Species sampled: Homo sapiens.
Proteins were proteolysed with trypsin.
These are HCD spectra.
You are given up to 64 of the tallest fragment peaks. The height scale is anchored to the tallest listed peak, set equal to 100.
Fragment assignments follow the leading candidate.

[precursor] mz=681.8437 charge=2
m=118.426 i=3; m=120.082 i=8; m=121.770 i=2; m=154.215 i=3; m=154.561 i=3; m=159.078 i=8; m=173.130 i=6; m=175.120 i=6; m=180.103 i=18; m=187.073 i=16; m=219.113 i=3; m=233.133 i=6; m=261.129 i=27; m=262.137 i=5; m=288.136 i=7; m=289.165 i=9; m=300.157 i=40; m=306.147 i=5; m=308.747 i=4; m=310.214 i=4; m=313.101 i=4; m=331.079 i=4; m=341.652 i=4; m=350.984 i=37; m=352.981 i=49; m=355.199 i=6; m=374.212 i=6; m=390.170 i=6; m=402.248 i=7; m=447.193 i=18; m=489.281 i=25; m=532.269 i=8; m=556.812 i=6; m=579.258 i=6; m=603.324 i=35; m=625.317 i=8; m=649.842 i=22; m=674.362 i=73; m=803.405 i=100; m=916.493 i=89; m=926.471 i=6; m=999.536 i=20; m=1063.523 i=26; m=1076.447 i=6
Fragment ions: 175.12 is y1, 289.17 is y2, 402.25 is y3, 489.28 is y4, 603.32 is y5, 674.36 is y6, 803.41 is y7, 916.49 is y8, 1063.52 is y9, 532.27 is y9++, 187.07 is b2, 300.16 is b3, 447.19 is b4, 159.08 is a2, 649.84 is prec-CH4SO++, 233.13 is int LM(ox)-CO, 261.13 is int LM(ox), 374.21 is int LM(ox)L, 390.17 is int ELM(ox)
Matches:
1. GELM(ox)LEANSINR - 99%
Calculated mass: 1361.6609 Da
Cleavages seen: 10 of 11
Protein's organism: Homo sapiens
Order not shown by the fragments: G1-E2